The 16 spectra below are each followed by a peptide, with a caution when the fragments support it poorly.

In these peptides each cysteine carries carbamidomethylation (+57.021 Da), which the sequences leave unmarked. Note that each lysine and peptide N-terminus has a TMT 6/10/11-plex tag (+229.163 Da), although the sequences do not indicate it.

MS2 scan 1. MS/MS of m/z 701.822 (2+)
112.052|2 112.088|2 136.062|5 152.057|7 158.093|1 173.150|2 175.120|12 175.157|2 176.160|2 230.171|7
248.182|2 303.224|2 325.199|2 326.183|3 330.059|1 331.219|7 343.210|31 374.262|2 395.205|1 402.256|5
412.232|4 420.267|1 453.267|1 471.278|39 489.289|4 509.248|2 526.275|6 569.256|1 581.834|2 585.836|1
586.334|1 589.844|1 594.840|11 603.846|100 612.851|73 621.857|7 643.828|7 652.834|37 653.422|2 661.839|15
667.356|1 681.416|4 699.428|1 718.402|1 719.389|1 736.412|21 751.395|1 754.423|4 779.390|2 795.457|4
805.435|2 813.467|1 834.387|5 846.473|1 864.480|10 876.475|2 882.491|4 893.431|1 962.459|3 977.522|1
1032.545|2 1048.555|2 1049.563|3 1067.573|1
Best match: TAS(+79.97)PINS(+79.97)PAR (prob. 99%)
Chemical formula: C50[13C]4H94N15[15N]O23P2 | Backbone bonds with an ion: 7 of 9 | From protein: Fibronectin type III and SPRY domain-containing protein 1 (FSD1, Q9BTV5)
Annotation: 175.120 [y1], 343.210 [y3], 834.387 [y7], 331.219 [b1], 402.256 [b2], 569.256 [b3], 779.390 [b5], 893.431 [b6], 158.093 [y1-NH3], 325.199 [y3-H2O], 326.183 [y3-NH3], 412.232 [y4-H3PO4], 526.275 [y5-H3PO4], 736.412 [y7-H3PO4], 471.278 [b3-H3PO4], 681.416 [b5-H3PO4], 795.457 [b6-H3PO4], 962.459 [b7-H3PO4], 303.224 [a1], 374.262 [a2], 751.395 [a5], 652.834 [precursor-H3PO4 2+], 112.088 [immonium R-NH3], 230.171 [intact tag]

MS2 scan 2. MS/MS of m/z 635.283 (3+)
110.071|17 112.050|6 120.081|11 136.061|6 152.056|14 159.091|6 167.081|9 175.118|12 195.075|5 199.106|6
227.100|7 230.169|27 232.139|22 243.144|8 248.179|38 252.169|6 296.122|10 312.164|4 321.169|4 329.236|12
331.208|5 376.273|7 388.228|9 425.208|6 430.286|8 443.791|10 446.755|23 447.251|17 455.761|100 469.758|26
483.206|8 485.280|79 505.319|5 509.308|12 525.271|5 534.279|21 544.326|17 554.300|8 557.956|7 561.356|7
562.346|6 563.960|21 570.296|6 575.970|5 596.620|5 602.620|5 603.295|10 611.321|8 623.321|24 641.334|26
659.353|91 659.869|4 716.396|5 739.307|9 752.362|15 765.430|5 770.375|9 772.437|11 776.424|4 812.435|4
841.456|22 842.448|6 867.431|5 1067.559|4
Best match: VTNDIS(+79.97)PESS(+79.97)PGVGR (prob. 95%)
Chemical formula: C70[13C]4H125N20[15N]O33P2 | Backbone bonds with an ion: 12 of 14 | From protein: Pericentriolar material 1 protein (PCM1, Q15154)
Annotation: 175.118 [y1], 232.139 [y2], 331.208 [y3], 388.228 [y4], 485.280 [y5], 243.144 [y5 2+], 739.307 [y7], 483.206 [y9 2+], 329.236 [b1], 430.286 [b2], 544.326 [b3], 659.353 [b4], 772.437 [b5], 554.300 [y6-H3PO4], 321.169 [y7-H3PO4 2+], 770.375 [y8-H3PO4], 867.431 [y9-H3PO4], 841.456 [b6-H3PO4], 1067.559 [b8-H3PO4], 602.620 [precursor-H3PO4 3+], 199.106 [internal PE-CO], 227.100 [internal PE], 230.169 [intact tag], 842.448 [b6-H3PO4 iso1]

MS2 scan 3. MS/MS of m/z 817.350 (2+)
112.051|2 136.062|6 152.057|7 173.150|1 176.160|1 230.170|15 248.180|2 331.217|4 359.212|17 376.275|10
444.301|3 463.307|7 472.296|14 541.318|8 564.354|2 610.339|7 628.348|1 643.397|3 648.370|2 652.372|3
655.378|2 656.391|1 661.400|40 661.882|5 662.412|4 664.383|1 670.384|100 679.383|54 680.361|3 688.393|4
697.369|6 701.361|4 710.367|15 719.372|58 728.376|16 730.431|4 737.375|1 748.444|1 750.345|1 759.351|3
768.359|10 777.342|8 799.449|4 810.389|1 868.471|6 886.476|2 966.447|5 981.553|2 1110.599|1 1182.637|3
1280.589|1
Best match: EIS(+79.97)S(+79.97)S(+79.97)PTSK (prob. 99%)
Chemical formula: C54[13C]8H109N12[15N]2O30P3 | Backbone bonds with an ion: 5 of 8 | From protein: Serine/arginine repetitive matrix protein 2 (SRRM2, Q9UQ35)
Annotation: 376.275 [y1], 463.307 [y2], 564.354 [y3], 359.212 [b1], 472.296 [b2], 643.397 [y4-H2O], 730.431 [y5-H3PO4], 810.389 [y5-H2O], 541.318 [b3-H3PO4], 444.301 [a2], 768.359 [precursor-H3PO4 2+], 230.170 [intact tag]

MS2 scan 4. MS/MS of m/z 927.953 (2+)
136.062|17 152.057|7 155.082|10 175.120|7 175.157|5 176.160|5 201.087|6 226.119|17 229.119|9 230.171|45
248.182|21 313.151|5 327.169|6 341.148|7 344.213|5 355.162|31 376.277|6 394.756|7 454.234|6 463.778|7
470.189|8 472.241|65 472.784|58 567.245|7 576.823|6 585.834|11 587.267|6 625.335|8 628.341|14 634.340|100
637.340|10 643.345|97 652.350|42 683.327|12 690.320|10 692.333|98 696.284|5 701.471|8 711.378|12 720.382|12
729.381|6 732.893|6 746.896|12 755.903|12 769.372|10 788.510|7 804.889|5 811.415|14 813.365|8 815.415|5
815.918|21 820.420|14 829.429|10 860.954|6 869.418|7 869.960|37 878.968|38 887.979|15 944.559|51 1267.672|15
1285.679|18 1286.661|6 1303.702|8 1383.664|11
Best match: NKSSS(+79.97)PEDPGAEV (prob. 80%) or NKSS(+79.97)SPEDPGAEV (prob. 15%)
From protein: U5 small nuclear ribonucleoprotein TSSC4 (TSSC4, Q9Y5U2)
Annotation, taking the likeliest candidate: 472.241 [y5], 587.267 [y6], 813.365 [y8], 344.213 [b1], 701.471 [b2], 788.510 [b3], 1383.664 [b8], 692.333 [b8 2+], 769.372 [b10 2+], 804.889 [b11 2+], 869.418 [b12 2+], 229.119 [y2-H2O], 454.234 [y5-H2O], 944.559 [b5-H3PO4], 585.834 [b7-H3PO4 2+], 1285.679 [b8-H3PO4], 643.345 [b8-H3PO4 2+], 683.327 [b8-H2O 2+], 720.382 [b10-H3PO4 2+], 755.903 [b11-H3PO4 2+], 820.420 [b12-H3PO4 2+], 878.968 [precursor-H3PO4 2+], 155.082 [internal PG], 201.087 [internal AE], 226.119 [internal PGA], 341.148 [internal DPGA], 355.162 [internal PGAE], 567.245 [internal PEDPGA], 230.171 [intact tag], 1286.661 [b8-H3PO4 iso1]

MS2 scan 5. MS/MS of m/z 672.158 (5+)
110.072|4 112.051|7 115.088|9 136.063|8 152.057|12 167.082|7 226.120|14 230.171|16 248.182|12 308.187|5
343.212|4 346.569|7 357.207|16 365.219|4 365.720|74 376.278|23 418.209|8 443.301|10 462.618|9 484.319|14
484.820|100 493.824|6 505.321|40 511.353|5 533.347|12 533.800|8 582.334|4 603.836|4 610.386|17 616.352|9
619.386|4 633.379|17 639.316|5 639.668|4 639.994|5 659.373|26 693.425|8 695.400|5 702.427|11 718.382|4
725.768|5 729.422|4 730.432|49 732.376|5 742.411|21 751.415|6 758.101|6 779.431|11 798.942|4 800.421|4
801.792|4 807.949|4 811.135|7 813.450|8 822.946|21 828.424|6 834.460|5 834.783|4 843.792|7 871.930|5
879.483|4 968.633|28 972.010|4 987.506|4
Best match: VKAQT(+79.97)PPGPSLSGSKS(+79.97)PCPQEK (prob. 80%) or VKAQT(+79.97)PPGPSLSGS(+79.97)KSPCPQEK (prob. 20%)
From protein: Serine/arginine repetitive matrix protein 2 (SRRM2, Q9UQ35)
Annotation, taking the likeliest candidate: 376.278 [y1], 505.321 [y2], 633.379 [y3], 730.432 [y4], 365.720 [y4 2+], 828.424 [y10 2+], 871.930 [y11 2+], 443.301 [b4 2+], 582.334 [b6 2+], 659.373 [b8 2+], 751.415 [b10 2+], 616.352 [y3-NH3], 308.187 [y3-H2O 2+], 357.207 [y4-NH3 2+], 779.431 [y10-H3PO4 2+], 822.946 [y11-H3PO4 2+], 879.483 [y12-H3PO4 2+], 968.633 [b5-H3PO4], 484.820 [b5-H3PO4 2+], 533.347 [b6-H3PO4 2+], 610.386 [b8-H3PO4 2+], 702.427 [b10-H3PO4 2+], 742.411 [b10-H2O 2+], 226.120 [internal PQ], 230.171 [intact tag]

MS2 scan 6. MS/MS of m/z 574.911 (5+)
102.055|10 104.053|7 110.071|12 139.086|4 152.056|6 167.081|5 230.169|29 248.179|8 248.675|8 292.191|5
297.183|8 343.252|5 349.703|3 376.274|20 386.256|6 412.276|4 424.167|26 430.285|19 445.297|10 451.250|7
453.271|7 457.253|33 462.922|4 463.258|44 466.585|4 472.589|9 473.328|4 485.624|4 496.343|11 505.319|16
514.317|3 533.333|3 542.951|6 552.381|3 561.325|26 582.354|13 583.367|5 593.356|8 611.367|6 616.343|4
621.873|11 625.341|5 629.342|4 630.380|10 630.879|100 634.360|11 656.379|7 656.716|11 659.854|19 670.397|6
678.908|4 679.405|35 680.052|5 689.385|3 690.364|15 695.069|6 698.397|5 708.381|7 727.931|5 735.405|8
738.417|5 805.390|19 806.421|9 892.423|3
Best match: LSMEDSKS(+79.97)PPPKATEEK (prob. 98%)
Chemical formula: C111[13C]16H213N24[15N]4O41PS | Backbone bonds with an ion: 15 of 16 | From protein: Regulation of nuclear pre-mRNA domain-containing protein 1B (RPRD1B, Q9NQG5)
Annotation: 376.274 [y1], 505.319 [y2], 634.360 [y3], 735.405 [y4], 582.354 [y6 2+], 630.879 [y7 2+], 679.405 [y8 2+], 453.271 [y8 3+], 727.931 [y9 2+], 485.624 [y9 3+], 689.385 [y12 3+], 343.252 [b1], 430.285 [b2], 561.325 [b3], 690.364 [b4], 805.390 [b5], 892.423 [b6], 625.341 [b7 2+], 616.343 [y3-H2O], 621.873 [y7-H2O 2+], 670.397 [y8-H2O 2+], 412.276 [b2-H2O], 659.854 [b8-H3PO4 2+], 708.381 [b9-H3PO4 2+], 533.333 [a3], 445.297 [internal SK], 102.055 [immonium E], 104.053 [immonium M], 230.169 [intact tag]

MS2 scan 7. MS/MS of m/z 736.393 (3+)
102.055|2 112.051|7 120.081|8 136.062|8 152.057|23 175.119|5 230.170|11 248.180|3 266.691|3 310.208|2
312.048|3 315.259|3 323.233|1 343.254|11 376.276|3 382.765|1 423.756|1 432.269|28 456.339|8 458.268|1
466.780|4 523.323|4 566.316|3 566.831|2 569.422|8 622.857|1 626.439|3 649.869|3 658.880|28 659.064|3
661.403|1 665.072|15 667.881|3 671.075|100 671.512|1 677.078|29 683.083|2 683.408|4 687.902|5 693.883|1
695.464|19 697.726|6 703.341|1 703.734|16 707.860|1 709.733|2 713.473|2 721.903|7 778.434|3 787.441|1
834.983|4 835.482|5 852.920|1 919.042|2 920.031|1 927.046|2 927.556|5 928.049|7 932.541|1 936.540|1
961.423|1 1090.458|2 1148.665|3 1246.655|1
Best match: LLLGS(+79.97)PSSLS(+79.97)PFSKR (prob. 90%) or LLLGSPS(+79.97)SLS(+79.97)PFSKR (prob. 5%)
Chemical formula: C88[13C]8H163N21[15N]2O31P2 | Backbone bonds with an ion: 8 of 14 | From protein: BCL11 transcription factor A (BCL11A, Q9H165)
Annotation, taking the likeliest candidate: 175.119 [y1], 266.691 [y2 2+], 310.208 [y3 2+], 432.269 [y5 2+], 343.254 [b1], 456.339 [b2], 569.422 [b3], 626.439 [b4], 423.756 [y5-NH3 2+], 466.780 [y6-H3PO4 2+], 523.323 [y7-H3PO4 2+], 566.831 [y8-H3PO4 2+], 658.880 [y10-H3PO4 2+], 695.464 [b5-H3PO4], 1246.655 [b10-H3PO4], 315.259 [a1], 703.734 [precursor-H3PO4 3+], 120.081 [immonium F], 230.170 [intact tag]

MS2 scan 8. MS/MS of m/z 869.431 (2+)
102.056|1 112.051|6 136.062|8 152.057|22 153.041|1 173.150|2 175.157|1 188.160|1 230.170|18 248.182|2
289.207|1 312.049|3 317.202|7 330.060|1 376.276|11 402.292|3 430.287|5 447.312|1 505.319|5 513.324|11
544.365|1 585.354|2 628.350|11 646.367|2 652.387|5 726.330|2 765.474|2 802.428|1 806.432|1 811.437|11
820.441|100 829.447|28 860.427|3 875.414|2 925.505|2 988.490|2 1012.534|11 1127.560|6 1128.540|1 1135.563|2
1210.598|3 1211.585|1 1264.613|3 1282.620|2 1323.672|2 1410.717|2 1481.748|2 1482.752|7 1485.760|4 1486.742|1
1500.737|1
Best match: SLT(+79.97)DSCLFEK (prob. 99%)
Chemical formula: C67[13C]8H123N14[15N]2O26PS | Backbone bonds with an ion: 9 of 9 | From protein: A-kinase anchor protein 11 (AKAP11, Q9UKA4)
Annotation: 376.276 [y1], 505.319 [y2], 652.387 [y3], 765.474 [y4], 925.505 [y5], 1012.534 [y6], 1127.560 [y7], 317.202 [b1], 430.287 [b2], 726.330 [b4], 1210.598 [y8-H3PO4], 1323.672 [y9-H3PO4], 513.324 [b3-H3PO4], 628.350 [b4-H3PO4], 875.414 [b6-H3PO4], 988.490 [b7-H3PO4], 1135.563 [b8-H3PO4], 1264.613 [b9-H3PO4], 289.207 [a1], 402.292 [a2], 820.441 [precursor-H3PO4 2+], 860.427 [precursor-H2O 2+], 102.056 [immonium E], 230.170 [intact tag], 1211.585 [y8-H3PO4 iso1]

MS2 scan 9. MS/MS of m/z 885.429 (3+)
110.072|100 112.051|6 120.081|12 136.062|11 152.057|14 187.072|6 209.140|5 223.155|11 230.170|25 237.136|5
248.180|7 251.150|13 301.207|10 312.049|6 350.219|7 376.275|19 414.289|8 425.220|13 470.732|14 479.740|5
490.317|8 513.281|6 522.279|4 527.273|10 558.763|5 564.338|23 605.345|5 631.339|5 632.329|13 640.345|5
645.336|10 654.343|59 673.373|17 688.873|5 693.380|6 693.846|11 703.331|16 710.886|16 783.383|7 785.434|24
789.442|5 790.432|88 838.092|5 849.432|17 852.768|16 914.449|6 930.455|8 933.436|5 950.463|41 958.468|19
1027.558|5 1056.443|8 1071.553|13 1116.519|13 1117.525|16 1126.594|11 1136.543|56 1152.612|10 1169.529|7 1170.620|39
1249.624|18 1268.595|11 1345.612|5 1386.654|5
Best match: AIGSDT(+79.97)SDIVHIWCPEGMK (prob. 45%) or AIGSDTS(+79.97)DIVHIWCPEGMK (prob. 45%) or AIGS(+79.97)DTSDIVHIWCPEGMK (prob. 5%)
From protein: Centromere protein U (CENPU, Q71F23)
Annotation, taking the likeliest candidate: 376.275 [y1], 564.338 [y3], 693.380 [y4], 790.432 [y5], 950.463 [y6], 1136.543 [y7], 1249.624 [y8], 693.846 [y9 2+], 301.207 [b1], 414.289 [b2], 673.373 [b5], 1056.443 [b8], 1169.529 [b9], 1268.595 [b10], 703.331 [b11 2+], 933.436 [y6-NH3], 958.468 [b8-H3PO4], 1071.553 [b9-H3PO4], 1170.620 [b10-H3PO4], 654.343 [b11-H3PO4 2+], 710.886 [b12-H3PO4 2+], 852.768 [precursor-H3PO4 3+], 187.072 [internal EG], 209.140 [internal VH-CO], 223.155 [internal HI-CO], 237.136 [internal VH], 251.150 [internal HI], 350.219 [internal IVH], 110.072 [immonium H], 230.170 [intact tag]

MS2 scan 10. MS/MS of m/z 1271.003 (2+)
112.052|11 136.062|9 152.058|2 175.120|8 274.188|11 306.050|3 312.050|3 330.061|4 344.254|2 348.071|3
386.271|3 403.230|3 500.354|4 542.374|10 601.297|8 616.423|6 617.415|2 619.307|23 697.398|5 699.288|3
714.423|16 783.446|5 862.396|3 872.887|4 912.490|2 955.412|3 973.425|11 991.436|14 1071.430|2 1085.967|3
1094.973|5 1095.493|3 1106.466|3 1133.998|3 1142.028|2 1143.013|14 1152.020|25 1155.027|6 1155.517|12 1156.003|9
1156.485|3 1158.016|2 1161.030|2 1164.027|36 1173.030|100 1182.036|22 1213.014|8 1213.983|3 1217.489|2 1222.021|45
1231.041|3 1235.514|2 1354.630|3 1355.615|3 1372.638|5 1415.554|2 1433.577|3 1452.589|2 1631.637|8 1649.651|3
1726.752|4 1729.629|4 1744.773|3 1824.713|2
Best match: RRGDS(+79.97)ES(+79.97)EEDEQDSEEVR (prob. 98%)
Chemical formula: C89[13C]4H152N29[15N]O49P2 | Backbone bonds with an ion: 11 of 17 | From protein: Splicing factor C9orf78 (C9orf78, Q9NZ63)
Annotation: 175.120 [y1], 274.188 [y2], 403.230 [y3], 619.307 [y5], 862.396 [y7], 991.436 [y8], 1106.466 [y9], 1235.514 [y10], 386.271 [b1], 542.374 [b2], 714.423 [b4], 601.297 [y5-H2O], 973.425 [y8-H2O], 1217.489 [y10-H2O], 1433.577 [y12-H3PO4], 1729.629 [y14-H3PO4], 697.398 [b4-NH3], 783.446 [b5-H3PO4], 912.490 [b6-H3PO4], 1452.589 [b10-H3PO4], 1824.713 [b13-H3PO4], 1222.021 [precursor-H3PO4 2+]

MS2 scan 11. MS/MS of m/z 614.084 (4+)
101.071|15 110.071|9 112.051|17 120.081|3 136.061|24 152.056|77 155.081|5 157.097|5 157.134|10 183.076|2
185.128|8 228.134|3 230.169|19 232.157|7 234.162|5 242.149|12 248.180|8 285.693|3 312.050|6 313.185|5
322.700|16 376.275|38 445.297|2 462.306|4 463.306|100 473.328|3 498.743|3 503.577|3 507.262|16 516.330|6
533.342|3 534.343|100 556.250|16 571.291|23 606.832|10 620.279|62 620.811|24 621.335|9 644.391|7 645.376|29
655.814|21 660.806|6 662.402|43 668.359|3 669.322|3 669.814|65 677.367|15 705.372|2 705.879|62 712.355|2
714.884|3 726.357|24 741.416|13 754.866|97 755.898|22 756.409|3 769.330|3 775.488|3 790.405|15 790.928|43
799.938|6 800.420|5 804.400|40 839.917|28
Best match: S(+79.97)NSRLEDQVIGVALQASK (prob. 60%) or SNS(+79.97)RLEDQVIGVALQASK (prob. 35%)
From protein: Glutamine and serine-rich protein 1 (QSER1, Q2KHR3)
Annotation, taking the likeliest candidate: 376.275 [y1], 463.306 [y2], 232.157 [y2 2+], 534.343 [y3], 662.402 [y4], 775.488 [y5], 498.743 [b6 2+], 556.250 [b7 2+], 620.279 [b8 2+], 669.814 [b9 2+], 726.357 [b10 2+], 754.866 [b11 2+], 804.400 [b12 2+], 839.917 [b13 2+], 445.297 [y2-H2O], 516.330 [y3-H2O], 644.391 [y4-H2O], 645.376 [y4-NH3], 322.700 [y4-H2O 2+], 507.262 [b7-H3PO4 2+], 571.291 [b8-H3PO4 2+], 660.806 [b9-H2O 2+], 677.367 [b10-H3PO4 2+], 705.879 [b11-H3PO4 2+], 790.928 [b13-H3PO4 2+], 157.097 [internal GV], 157.134 [internal AL-CO], 185.128 [internal AL], 228.134 [internal QV], 242.149 [internal LQ], 313.185 [internal ALQ], 101.071 [immonium Q], 230.169 [intact tag]

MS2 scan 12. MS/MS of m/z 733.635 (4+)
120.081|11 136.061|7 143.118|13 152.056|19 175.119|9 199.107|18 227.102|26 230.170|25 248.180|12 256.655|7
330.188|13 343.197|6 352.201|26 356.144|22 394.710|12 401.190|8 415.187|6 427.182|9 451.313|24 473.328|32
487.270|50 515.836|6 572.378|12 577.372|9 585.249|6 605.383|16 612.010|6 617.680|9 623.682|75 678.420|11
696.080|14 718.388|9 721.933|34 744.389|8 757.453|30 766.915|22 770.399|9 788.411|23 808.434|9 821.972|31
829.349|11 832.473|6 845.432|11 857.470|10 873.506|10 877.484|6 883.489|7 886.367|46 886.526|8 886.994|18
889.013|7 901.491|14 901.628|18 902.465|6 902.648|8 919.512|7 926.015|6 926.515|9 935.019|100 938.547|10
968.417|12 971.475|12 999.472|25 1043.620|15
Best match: not identified

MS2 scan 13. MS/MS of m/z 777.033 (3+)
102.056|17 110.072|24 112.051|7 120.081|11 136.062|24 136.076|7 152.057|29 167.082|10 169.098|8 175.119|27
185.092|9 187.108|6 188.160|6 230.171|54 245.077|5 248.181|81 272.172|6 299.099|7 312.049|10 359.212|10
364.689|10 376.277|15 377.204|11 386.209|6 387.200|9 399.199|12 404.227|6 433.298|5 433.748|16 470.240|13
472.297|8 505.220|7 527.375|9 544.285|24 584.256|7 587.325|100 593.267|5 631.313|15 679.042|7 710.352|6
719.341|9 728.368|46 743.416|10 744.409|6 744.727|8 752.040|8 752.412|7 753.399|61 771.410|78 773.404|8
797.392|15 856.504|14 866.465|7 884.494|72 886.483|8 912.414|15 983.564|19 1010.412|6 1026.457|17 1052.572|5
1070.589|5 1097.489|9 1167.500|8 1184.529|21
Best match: ELDPSLVSANDS(+79.97)PSGM(+15.99)QTR (prob. 80%) or ELDPSLVSANDSPS(+79.97)GM(+15.99)QTR (prob. 15%)
From protein: Telomere-associated protein RIF1 (RIF1, Q5UIP0)
Annotation, taking the likeliest candidate: 175.119 [y1], 404.227 [y3], 359.212 [b1], 472.297 [b2], 587.325 [b3], 771.410 [b5], 884.494 [b6], 983.564 [b7], 1070.589 [b8], 387.200 [y3-NH3], 544.285 [y5-CH4SO], 631.313 [y6-CH4SO], 728.368 [y7-CH4SO], 753.399 [b5-H2O], 743.416 [a5], 856.504 [a6], 102.056 [immonium E], 230.171 [intact tag], 744.409 [a5 iso1]

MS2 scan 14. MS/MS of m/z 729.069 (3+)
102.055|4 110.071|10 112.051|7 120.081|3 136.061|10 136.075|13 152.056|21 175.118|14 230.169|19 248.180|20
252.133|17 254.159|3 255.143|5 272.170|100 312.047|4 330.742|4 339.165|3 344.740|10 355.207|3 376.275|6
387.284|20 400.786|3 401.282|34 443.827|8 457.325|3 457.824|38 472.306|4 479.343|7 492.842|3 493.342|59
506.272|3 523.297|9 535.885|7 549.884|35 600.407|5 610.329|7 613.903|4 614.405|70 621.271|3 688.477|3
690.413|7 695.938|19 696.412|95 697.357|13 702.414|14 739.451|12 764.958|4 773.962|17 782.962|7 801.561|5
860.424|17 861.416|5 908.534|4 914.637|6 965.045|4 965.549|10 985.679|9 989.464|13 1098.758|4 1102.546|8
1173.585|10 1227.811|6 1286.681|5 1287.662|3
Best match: KTILALEYSSPAT(+79.97)PR (prob. 98%)
Chemical formula: C90[13C]8H164N21[15N]2O30P | Backbone bonds with an ion: 11 of 14 | From protein: XK-related protein 7 (XKR7, Q5GH72)
Annotation: 175.118 [y1], 272.170 [y2], 621.271 [y5], 688.477 [b2], 344.740 [b2 2+], 801.561 [b3], 401.282 [b3 2+], 914.637 [b4], 457.824 [b4 2+], 985.679 [b5], 493.342 [b5 2+], 1098.758 [b6], 549.884 [b6 2+], 1227.811 [b7], 614.405 [b7 2+], 695.938 [b8 2+], 739.451 [b9 2+], 782.962 [b10 2+], 254.159 [y2-H2O], 255.143 [y2-NH3], 355.207 [y3-H3PO4], 523.297 [y5-H3PO4], 610.329 [y6-H3PO4], 697.357 [y7-H3PO4], 860.424 [y8-H3PO4], 989.464 [y9-H3PO4], 1102.546 [y10-H3PO4], 1173.585 [y11-H3PO4], 1286.681 [y12-H3PO4], 773.962 [b10-H2O 2+], 908.534 [b13-H3PO4 2+], 696.412 [precursor-H3PO4 3+], 102.055 [immonium E], 136.075 [immonium Y], 230.169 [intact tag], 861.416 [y8-H3PO4 iso1]

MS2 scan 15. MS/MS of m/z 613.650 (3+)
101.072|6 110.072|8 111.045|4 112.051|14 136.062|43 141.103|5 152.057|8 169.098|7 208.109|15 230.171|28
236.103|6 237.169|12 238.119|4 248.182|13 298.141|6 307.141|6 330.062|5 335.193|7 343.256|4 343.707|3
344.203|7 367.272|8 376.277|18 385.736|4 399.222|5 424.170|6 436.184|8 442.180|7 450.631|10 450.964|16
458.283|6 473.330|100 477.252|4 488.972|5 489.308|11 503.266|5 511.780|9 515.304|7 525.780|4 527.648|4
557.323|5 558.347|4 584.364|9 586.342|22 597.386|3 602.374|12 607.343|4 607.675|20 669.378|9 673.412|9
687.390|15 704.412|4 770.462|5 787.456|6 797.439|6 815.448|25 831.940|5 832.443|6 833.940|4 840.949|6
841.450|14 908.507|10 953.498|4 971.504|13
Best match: IDGATQSS(+79.97)PAEPK (prob. 80%) or IDGATQS(+79.97)SPAEPK (prob. 15%)
From protein: Leucine-rich repeat flightless-interacting protein 1 (LRRFIP1, Q32MZ4)
Annotation, taking the likeliest candidate: 376.277 [y1], 473.330 [y2], 237.169 [y2 2+], 602.374 [y3], 673.412 [y4], 770.462 [y5], 385.736 [y5 2+], 343.256 [b1], 458.283 [b2], 515.304 [b3], 586.342 [b4], 687.390 [b5], 815.448 [b6], 584.364 [y3-H2O], 669.378 [b5-H2O], 797.439 [b6-H2O], 971.504 [b8-H3PO4], 558.347 [a4], 787.456 [a6], 141.103 [internal PA-CO], 169.098 [internal PA], 298.141 [internal PAE], 101.072 [immonium Q], 230.171 [intact tag]

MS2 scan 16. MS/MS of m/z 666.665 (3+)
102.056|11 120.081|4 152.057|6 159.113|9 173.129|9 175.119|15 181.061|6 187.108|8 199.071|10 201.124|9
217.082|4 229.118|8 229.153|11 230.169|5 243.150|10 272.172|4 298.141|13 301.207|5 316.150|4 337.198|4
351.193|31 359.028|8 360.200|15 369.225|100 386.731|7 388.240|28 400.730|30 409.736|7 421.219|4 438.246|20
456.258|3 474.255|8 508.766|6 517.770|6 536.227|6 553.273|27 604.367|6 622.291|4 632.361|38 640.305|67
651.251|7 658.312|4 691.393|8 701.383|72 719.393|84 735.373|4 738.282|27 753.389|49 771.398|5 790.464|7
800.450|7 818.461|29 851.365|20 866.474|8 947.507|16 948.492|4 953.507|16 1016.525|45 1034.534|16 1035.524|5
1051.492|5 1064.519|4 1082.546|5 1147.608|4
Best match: ASPFSVESLLSDS(+79.97)PPR (prob. 99%)
Chemical formula: C82[13C]4H138N20[15N]O31P | Backbone bonds with an ion: 14 of 15 | From protein: Homeobox protein unc-4 homolog (UNCX, A6NJT0)
Annotation: 175.119 [y1], 272.172 [y2], 369.225 [y3], 536.227 [y4], 651.251 [y5], 738.282 [y6], 851.365 [y7], 1051.492 [y9], 640.305 [y11 2+], 301.207 [b1], 388.240 [b2], 632.361 [b4], 719.393 [b5], 818.461 [b6], 947.507 [b7], 1034.534 [b8], 438.246 [y4-H3PO4], 553.273 [y5-H3PO4], 753.389 [y7-H3PO4], 866.474 [y8-H3PO4], 953.507 [y9-H3PO4], 1082.546 [y10-H3PO4], 701.383 [b5-H2O], 800.450 [b6-H2O], 1016.525 [b8-H2O], 604.367 [a4], 691.393 [a5], 790.464 [a6], 159.113 [internal SV-CO], 173.129 [internal SL-CO], 187.108 [internal SV], 199.071 [internal ES-H2O], 201.124 [internal SL], 217.082 [internal ES], 229.118 [internal VE], 298.141 [internal SVE-H2O], 316.150 [internal SVE], 102.056 [immonium E], 120.081 [immonium F], 230.169 [intact tag], 1035.524 [b8 iso1]

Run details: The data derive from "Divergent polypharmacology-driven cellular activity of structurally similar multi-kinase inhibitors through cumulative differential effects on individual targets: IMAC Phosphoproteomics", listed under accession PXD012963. Source organism: Homo sapiens. Note that the instrument was Q Exactive.